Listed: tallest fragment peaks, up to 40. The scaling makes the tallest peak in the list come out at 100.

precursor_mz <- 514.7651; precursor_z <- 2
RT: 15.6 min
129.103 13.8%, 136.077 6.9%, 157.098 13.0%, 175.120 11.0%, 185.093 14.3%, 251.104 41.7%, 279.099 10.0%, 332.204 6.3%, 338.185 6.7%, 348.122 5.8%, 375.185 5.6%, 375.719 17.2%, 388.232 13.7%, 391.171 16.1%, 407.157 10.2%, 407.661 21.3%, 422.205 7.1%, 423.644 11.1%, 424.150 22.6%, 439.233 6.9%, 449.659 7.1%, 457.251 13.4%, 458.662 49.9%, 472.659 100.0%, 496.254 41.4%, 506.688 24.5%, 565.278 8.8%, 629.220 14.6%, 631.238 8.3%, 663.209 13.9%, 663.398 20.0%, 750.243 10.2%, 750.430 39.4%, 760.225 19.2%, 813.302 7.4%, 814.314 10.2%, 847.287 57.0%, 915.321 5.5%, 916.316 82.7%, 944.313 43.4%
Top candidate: DYSFKVNR
Probability correct: 99%
Modifications: none | Molecular formula: C46H69N13O14 | Calculated mass: 1027.5087 Da | Precursor mass error: +6.8 ppm | Share of listed intensity explained: 22% | Bond coverage: 5 of 7 | Observed mass: 1027.516 Da
Ion assignments:
129.103 13.8% (unassigned), 136.077 6.9% (Imm-Y), 157.098 13.0% (unassigned), 175.120 11.0% (y1), 185.093 14.3% (unassigned), 251.104 41.7% (a2), 279.099 10.0% (b2), 332.204 6.3% (y5^2), 338.185 6.7% (unassigned), 348.122 5.8% (b3-H2O), 375.185 5.6% (unassigned), 375.719 17.2% (y6^2), 388.232 13.7% (y3), 391.171 16.1% (unassigned), 407.157 10.2% (unassigned), 407.661 21.3% (unassigned), 422.205 7.1% (unassigned), 423.644 11.1% (unassigned), 424.150 22.6% (unassigned), 439.233 6.9% (unassigned), 449.659 7.1% (unassigned), 457.251 13.4% (y7^2), 458.662 49.9% (unassigned), 472.659 100.0% (unassigned), 496.254 41.4% (unassigned), 506.688 24.5% (unassigned), 565.278 8.8% (unassigned), 629.220 14.6% (unassigned), 631.238 8.3% (unassigned), 663.209 13.9% (unassigned), 663.398 20.0% (y5), 750.243 10.2% (unassigned), 750.430 39.4% (y6), 760.225 19.2% (unassigned), 813.302 7.4% (unassigned), 814.314 10.2% (unassigned), 847.287 57.0% (unassigned), 915.321 5.5% (unassigned), 916.316 82.7% (unassigned), 944.313 43.4% (unassigned)

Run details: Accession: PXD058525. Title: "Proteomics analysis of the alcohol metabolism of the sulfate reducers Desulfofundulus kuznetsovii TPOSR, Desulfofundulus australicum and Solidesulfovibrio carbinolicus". Sample details: material: cells; genotype: wild type; treatment: electron donor: ethanol; dose: 20 mM; medium: sulfate basal medium with cobalt and vitamin B12; time: mid-exponential phase. The enzyme used for digestion was trypsin. Fragmentation was carried out by HCD, with Orbitrap Exploris 480 as the instrument.